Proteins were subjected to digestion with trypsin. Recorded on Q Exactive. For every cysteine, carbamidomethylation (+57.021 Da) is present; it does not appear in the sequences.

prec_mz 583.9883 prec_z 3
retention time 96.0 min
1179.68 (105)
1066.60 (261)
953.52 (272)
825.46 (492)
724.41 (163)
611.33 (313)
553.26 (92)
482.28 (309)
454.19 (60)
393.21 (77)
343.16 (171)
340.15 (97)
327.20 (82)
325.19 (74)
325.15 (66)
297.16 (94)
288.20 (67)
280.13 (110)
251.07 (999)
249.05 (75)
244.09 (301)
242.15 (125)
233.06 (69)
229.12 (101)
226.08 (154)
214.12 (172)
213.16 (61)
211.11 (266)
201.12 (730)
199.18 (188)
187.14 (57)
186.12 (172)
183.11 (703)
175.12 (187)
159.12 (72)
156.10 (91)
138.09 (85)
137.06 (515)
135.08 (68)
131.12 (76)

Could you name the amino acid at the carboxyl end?
Arginine, R.

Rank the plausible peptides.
{"EVENVILQTLEGHLR": "firm"}

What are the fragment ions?
175.12  y1
288.20  y2
482.28  y4
611.33  y5
724.41  y6
825.46  y7
953.52  y8
1066.60  y9
1179.68  y10
229.12  b2
211.11  b2-H2O
340.15  b3-H2O
454.19  b4-H2O
553.26  b5-H2O
201.12  a2
186.12  NV-CO internal
213.16  VI internal
214.12  NV internal
226.08  EN-H2O internal
242.15  LQ internal
244.09  EN internal
325.15  VEN-H2O internal
327.20  NVI internal
343.16  VEN internal